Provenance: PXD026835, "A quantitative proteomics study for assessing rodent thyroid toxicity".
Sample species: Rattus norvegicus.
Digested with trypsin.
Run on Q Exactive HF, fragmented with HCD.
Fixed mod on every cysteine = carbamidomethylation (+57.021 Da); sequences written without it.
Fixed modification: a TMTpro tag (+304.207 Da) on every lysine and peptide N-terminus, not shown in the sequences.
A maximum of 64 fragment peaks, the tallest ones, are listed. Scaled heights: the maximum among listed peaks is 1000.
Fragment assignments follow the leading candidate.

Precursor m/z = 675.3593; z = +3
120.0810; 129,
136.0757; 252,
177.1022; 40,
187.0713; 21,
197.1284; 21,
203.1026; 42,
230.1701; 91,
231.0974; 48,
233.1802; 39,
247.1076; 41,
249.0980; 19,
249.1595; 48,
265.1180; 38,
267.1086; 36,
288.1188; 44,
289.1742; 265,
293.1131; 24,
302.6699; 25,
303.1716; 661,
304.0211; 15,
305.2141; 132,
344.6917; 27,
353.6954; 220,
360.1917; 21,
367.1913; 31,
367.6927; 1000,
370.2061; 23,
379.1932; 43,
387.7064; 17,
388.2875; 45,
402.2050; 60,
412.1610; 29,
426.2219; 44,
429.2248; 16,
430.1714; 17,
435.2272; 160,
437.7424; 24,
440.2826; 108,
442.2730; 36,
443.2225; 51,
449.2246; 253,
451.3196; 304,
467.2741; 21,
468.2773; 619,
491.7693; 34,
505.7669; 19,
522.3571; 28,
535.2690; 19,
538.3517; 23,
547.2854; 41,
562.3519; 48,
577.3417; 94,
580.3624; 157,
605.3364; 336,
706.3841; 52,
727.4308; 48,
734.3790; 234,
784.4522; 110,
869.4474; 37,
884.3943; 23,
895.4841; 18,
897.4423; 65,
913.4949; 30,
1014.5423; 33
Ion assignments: {"367.6927": "b3^2+", "303.1716": "b2^2+", "468.2773": "b1", "605.3364": "b2", "451.3196": "y1", "449.2246": "b4^2+", "136.0757": "imm(Y)", "734.3790": "b3", "580.3624": "y2", "305.2141": "tag ion", "120.0810": "imm(F)", "784.4522": "y4", "440.2826": "a1", "577.3417": "a2", "897.4423": "b4", "706.3841": "a3", "727.4308": "y3", "562.3519": "y2-H2O", "231.0974": "int TE", "288.1188": "int TEG", "203.1026": "int TE-CO", "547.2854": "b6-H2O^2+", "265.1180": "int EY-CO", "869.4474": "a4", "267.1086": "int HE", "1014.5423": "y6", "913.4949": "y5", "412.1610": "int HEY-H2O", "293.1131": "int EY", "187.0713": "int EG", "249.0980": "int HE-H2O", "505.7669": "b5^2+", "895.4841": "y5-H2O", "430.1714": "int HEY"}
Peptide call: YHEYITEGFEK
Est. probability: 99%
Mods: only the fixed ones
Calculated monoisotopic mass: 2023.0548 Da
Backbone bonds with an ion: 10 of 10
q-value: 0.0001
Precursor neutral mass: 2023.056 Da
Stretches of unproven order: none